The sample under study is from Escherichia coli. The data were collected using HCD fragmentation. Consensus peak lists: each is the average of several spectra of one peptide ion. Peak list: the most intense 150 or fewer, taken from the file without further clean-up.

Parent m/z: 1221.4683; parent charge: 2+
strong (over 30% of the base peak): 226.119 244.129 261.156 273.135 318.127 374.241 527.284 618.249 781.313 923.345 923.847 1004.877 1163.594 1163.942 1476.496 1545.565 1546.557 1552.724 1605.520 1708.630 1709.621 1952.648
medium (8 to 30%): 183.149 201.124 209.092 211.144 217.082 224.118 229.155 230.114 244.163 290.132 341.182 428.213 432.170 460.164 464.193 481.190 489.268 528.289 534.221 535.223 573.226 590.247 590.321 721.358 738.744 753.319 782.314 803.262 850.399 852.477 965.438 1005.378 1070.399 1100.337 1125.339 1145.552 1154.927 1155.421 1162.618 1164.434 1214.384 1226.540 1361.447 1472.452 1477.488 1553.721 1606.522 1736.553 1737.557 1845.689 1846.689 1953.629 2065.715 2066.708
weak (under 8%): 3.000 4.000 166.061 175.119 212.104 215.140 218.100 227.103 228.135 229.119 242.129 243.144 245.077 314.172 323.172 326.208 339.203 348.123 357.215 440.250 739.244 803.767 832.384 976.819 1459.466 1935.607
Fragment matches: 261.156 y2; 374.241 y3; 489.268 y4; 590.321 y5; 721.358 y6; 850.399 y7; 1226.540 y10; 318.127 b2; 481.190 b3; 618.249 b4; 781.313 b5; 243.144 y2-18; 244.129 y2-17; 357.215 y3-17; 832.384 y7-18; 290.132 a2; 590.247 a4; 753.319 a5; 348.123 int. MTD; 432.170 int. MYH; 464.193 int. YHY; 782.314 b5 13C
Assignment: WMYHYC(+57.02)C(+57.02)DNFDEMTDINK
Reliability: almost certain
Modifications: carbamidomethylation on C6 and carbamidomethylation on C7; Formula: C105H144N26O34S4; Monoisotopic mass: 2440.9221 Da; Share of listed intensity explained: 27%; Cleavages seen: 11 of 17; Order not fixed by the main ion series: W1-M2, C6-D8, N9-D11, N17-K18